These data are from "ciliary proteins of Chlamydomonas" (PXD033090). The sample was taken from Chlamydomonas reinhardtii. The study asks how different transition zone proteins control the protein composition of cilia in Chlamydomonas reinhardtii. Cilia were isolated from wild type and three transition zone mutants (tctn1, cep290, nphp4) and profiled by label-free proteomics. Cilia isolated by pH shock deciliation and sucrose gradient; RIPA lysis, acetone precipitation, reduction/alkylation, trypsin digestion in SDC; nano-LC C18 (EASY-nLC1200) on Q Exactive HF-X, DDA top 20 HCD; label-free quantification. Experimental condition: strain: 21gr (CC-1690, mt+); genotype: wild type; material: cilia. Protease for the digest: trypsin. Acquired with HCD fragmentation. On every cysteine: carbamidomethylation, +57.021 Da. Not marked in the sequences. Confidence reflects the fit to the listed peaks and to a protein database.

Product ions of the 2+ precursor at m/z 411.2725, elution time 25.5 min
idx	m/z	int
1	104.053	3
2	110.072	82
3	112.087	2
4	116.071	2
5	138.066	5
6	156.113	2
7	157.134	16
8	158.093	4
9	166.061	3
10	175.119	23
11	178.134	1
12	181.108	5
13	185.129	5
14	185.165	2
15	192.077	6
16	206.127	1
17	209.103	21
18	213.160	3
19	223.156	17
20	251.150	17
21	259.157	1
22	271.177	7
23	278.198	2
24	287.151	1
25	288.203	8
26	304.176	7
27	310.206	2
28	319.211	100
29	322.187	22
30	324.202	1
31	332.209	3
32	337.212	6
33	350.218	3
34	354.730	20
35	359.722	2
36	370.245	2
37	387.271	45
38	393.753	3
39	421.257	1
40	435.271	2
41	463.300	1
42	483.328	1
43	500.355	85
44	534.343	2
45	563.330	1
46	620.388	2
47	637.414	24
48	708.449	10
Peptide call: LAHLVLR
Estimated probability: 0.99
Modified residues: none | Formula: C38H68N12O8 | Cleavages seen: 6 of 6 | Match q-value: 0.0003 | Protein match: Flagellar associated protein (CHLRE_14g614850v5, A0A2K3CXH6) | Protein positions: 1469-1475 | Precursor neutral mass: 820.530 Da
Assigned peaks: 175.119: y1 +R, 288.203: y2 +L, 387.271: y3 +V, 500.355: y4 +L, 637.414: y5 +H, 319.211: y5^2+, 708.449: y6 +A, 354.730: y6^2+, 185.129: b2 +LA, 322.187: b3 +H, 435.271: b4 +L, 534.343: b5 +V, 158.093: y1-NH3, 271.177: y2-NH3, 370.245: y3-NH3, 483.328: y4-NH3, 620.388: y5-NH3, 304.176: b3-H2O, 157.134: a2, 181.108: int(AH-CO), 185.165: int(LV-CO), 209.103: int(AH), 213.160: int(LV), 223.156: int(HL-CO), 251.150: int(HL), 350.218: int(HLV), 421.257: int(AHLV), 463.300: int(HLVL), 110.072: imm. H, 112.087: imm. R-NH3